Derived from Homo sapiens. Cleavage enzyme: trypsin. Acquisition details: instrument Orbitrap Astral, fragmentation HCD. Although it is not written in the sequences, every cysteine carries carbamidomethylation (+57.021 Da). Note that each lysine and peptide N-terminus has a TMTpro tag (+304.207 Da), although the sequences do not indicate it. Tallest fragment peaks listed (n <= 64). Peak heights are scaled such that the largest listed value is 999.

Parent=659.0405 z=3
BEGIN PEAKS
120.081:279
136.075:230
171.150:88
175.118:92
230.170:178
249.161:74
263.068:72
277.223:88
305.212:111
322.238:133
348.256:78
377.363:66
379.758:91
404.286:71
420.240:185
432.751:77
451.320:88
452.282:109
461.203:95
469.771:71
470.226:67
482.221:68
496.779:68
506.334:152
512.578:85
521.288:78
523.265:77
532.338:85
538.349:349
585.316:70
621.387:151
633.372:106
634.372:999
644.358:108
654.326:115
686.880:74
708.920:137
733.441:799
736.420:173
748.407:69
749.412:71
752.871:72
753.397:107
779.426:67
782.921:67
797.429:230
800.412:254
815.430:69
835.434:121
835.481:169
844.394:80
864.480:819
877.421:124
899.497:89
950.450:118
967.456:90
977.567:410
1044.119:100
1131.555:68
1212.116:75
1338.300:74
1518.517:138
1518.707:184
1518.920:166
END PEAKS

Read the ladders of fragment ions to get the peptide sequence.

A neutral mass of 1974.100 Da follows from the precursor at m/z 659.0405 with charge 3+.

Beginning at water plus a proton (19.018), read the y ions from the C-terminus:
y1 451.320: +432.302 = K(+304.21)
y2 538.349: +87.029 = S
y4 800.412: +262.063 = possibly D + M(+15.99), or M + M
Delta (MH+ - last y): 1174.69 = a stretch of undetermined residues

In the b series, reading runs from the N-terminus and begins at a proton (1.007):
b1 420.240: +419.233 = D with the terminal +304.21
b2 521.288: +101.048 = T
b3 634.372: +113.084 = L/I
b4 733.441: +99.069 = V
b5 864.480: +131.039 = M
b6 977.567: +113.087 = L/I

Across the two ladders, b 977.567 to the complement of y 800.412: 198.14 = a gap consistent with V + V

These singly charged ions give only part of the sequence: DTLVML(198.14 Da)(262.063 Da)SK. L = Leu or Ile.

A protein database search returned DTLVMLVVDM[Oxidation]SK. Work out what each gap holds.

The gap of 198.14 is VV, calculated 198.137.
The gap of 262.063 is DM[Oxidation], calculated 262.062.
The whole peptide comes to 1974.103 Da, against 1974.100 measured.

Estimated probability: 99%
Labelled peaks: 634.37 = b3 | 864.48 = b5 | 733.44 = b4 | 977.57 = b6 | 538.35 = y2 | 800.41 = y4 | 420.24 = b1 | 736.42 = y4-CH4SO | 835.48 = y5-CH4SO | 621.39 = y3-CH4SO | 305.21 = cleaved tag | 461.20 = internal VVDM[Oxidation] | 451.32 = y1 | 521.29 = b2 | 263.07 = internal DM[Oxidation]